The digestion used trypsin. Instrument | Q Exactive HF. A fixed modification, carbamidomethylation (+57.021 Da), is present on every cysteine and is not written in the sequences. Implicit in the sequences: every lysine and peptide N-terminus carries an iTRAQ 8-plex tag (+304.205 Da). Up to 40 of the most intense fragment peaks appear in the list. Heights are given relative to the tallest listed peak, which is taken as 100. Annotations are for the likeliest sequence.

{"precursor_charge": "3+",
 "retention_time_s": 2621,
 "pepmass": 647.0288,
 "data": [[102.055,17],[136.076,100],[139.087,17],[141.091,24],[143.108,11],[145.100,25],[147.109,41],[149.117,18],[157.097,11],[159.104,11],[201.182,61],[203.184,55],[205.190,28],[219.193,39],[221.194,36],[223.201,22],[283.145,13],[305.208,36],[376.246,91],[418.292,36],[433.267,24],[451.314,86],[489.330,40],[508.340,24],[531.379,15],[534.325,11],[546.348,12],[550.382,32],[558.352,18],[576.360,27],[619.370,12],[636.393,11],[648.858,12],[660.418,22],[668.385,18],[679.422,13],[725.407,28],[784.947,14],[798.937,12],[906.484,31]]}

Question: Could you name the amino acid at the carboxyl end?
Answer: Lysine (K).

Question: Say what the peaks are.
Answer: 451.31 is y1 | 508.34 is y2 | 636.39 is y3 | 418.29 is b1 | 531.38 is b2 | 660.42 is b3 | 906.48 is b5 | 619.37 is y3-NH3 | 102.06 is imm. E | 305.21 is intact tag

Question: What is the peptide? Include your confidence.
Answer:
* ILEMDPSNVQGK (99%)

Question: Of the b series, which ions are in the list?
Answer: b1, b2, b3 and b5.

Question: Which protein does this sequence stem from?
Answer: Protein O-mannosyl-transferase TMTC3 (TMTC3, A0A452DU52), residues 766 to 777 (not unique: other genes encoding it, 1).

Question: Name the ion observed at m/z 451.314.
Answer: The m/z 451.314 peak is y1, meaning the last residue (K), charge 1+.

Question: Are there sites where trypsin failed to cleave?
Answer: Zero missed sites.